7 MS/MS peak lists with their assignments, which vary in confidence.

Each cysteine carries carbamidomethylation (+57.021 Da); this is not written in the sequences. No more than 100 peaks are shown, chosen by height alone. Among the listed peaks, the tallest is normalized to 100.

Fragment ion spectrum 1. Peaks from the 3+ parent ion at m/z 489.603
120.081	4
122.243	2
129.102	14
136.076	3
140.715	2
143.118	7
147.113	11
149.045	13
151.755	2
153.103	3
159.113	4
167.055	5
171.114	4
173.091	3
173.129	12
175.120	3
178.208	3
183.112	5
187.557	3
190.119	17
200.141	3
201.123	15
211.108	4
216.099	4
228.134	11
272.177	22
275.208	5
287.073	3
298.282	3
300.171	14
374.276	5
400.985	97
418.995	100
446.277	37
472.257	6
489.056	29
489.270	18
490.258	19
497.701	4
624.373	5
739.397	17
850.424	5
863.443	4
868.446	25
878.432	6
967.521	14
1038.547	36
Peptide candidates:
1. LNTVAVEDSYVKK at M+1, 0.99
Order not shown by the fragments: L1-N2, T3-V4, A5-V6, S9-Y10
Ion assignments:
1038.547: y9
868.446: y7
489.270: p 3+
739.397: y6
129.102: y1-H2O
228.134: b2
147.113: y1
624.373: y5
275.208: y2
850.424: y7-H2O
374.276: y3
211.108: b2-NH3
136.076: imm. Y
200.141: a2

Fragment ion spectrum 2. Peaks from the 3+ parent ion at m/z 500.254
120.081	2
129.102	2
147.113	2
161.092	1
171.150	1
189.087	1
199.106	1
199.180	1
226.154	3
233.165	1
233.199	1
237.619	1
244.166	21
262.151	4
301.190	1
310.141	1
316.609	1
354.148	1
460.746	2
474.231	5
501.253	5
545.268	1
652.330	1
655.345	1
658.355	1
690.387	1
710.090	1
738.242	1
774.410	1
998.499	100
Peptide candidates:
1. STPPETVQLAPDSR at M+1, 0.90
Order not shown by the fragments: S1-T2, P3-Q8, P11-D12, S13-R14
Ion assignments:
474.231: y4
262.151: y2
545.268: y5
658.355: y6
161.092: a2
237.619: y4 2+
655.345: y12 2+
189.087: b2

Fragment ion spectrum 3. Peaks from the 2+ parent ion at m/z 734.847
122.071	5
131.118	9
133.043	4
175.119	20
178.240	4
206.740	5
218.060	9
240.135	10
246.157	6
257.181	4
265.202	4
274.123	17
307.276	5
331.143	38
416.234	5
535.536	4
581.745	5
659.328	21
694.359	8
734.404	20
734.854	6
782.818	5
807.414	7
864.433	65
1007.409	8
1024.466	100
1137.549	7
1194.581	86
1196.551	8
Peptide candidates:
1. LCGLCGNFNSVAR at M+1, 0.99
Order not shown by the fragments: L1-C2, N7-V11
Ion assignments:
1024.466: y9
1194.581: y11
864.433: y8
331.143: b3
175.119: y1
274.123: b2
218.060: int(CG)
807.414: y7
1137.549: y10
246.157: y2
133.043: imm. C(cam)

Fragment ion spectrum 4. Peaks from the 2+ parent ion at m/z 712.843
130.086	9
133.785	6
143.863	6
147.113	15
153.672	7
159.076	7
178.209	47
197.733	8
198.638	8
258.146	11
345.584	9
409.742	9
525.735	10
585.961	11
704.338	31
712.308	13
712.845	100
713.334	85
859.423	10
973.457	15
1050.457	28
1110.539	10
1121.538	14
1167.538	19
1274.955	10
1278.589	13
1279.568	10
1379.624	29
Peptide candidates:
1. SAVGHDYVAQVEK plus a sodium ion in place of a proton (+21.982 Da), site not determined, 0.90
Ion assignments:
712.845: p 2+
704.338: p-NH3 2+
1050.457: b10
1167.538: y10
973.457: y8
147.113: y1
1278.589: b12
258.146: b3
525.735: b10 2+
1110.539: y9
130.086: y1-NH3
159.076: b2

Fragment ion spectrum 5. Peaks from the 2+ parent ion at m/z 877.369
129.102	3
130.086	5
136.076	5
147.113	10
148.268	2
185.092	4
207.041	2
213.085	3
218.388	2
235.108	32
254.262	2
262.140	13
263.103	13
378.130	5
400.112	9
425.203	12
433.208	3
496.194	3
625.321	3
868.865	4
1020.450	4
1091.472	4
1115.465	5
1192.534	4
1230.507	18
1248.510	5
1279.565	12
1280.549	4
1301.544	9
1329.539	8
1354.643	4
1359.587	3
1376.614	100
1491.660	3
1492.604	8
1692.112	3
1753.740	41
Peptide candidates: none found

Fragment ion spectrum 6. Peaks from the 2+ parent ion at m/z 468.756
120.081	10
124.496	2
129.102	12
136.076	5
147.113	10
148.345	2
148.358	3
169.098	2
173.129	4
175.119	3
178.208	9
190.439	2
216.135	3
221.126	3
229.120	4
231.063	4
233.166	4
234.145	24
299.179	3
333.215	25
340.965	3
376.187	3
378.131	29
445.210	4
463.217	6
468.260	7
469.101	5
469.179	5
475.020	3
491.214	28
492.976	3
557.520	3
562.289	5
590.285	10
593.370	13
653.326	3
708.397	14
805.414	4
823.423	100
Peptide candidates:
1. LN[Deamidated]DFIVSK, 0.98
Order not shown by the fragments: none
Ion assignments:
823.423: y7
378.131: int(N[Deamidated]DF)
491.214: b4
333.215: y3
234.145: y2
708.397: y6
593.370: y5
129.102: y1-H2O
120.081: imm. F
147.113: y1
463.217: a4
229.120: b2
231.063: int(N[Deamidated]D)
805.414: y7-H2O
376.187: int(DFI)
216.135: y2-H2O

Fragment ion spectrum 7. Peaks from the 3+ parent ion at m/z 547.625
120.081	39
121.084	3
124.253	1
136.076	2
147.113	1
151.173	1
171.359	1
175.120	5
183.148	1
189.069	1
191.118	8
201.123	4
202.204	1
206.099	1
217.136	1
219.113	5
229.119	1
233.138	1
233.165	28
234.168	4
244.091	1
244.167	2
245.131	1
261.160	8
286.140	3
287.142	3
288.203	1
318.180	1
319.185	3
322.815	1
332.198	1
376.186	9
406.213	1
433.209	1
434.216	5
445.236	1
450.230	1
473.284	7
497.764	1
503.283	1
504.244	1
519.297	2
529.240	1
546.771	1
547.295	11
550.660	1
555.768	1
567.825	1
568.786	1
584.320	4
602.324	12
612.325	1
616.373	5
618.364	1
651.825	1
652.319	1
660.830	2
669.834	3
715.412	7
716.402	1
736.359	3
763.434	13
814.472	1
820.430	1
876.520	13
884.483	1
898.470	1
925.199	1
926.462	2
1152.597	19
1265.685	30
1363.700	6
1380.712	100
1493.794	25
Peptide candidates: unknown

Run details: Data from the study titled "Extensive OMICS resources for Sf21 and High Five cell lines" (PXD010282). The study covers Spodoptera frugiperda and Trichoplusia ni. The enzyme used for digestion was trypsin. Where isotope peaks gave a fragment's charge, it was converted to its singly charged m/z.